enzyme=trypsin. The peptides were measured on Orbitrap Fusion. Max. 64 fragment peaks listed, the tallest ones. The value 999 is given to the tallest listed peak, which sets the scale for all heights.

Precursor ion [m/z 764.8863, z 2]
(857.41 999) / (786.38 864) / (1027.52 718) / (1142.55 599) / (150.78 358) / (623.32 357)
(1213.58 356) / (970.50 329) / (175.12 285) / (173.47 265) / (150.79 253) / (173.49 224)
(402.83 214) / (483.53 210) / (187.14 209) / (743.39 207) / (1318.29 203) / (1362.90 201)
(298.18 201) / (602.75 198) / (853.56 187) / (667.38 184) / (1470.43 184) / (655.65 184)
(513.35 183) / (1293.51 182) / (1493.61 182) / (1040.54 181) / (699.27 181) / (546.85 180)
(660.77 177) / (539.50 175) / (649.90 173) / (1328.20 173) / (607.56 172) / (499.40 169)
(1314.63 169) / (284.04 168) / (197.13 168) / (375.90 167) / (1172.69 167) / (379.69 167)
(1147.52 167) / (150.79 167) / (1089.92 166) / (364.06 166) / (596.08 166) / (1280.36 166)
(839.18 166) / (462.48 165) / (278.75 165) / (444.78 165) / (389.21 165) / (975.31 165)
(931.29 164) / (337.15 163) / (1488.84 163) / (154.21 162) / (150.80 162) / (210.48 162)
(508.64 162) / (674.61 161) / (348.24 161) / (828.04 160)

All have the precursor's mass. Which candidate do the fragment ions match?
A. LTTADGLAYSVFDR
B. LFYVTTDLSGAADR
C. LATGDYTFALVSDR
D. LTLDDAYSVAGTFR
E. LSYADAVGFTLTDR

A
b and y ions with a match: 10 for A, 2 for B, 1 for C, 2 for D and 1 for E.

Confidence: 0.99
Peak assignments: y1 175.12, a2 187.14, b2-H2O 197.13, b3-H2O 298.18, y5 623.32, b8 743.39, y6 786.38, y7 857.41, y8 970.50, y9 1027.52, y10 1142.55, y11 1213.58, y12 1314.63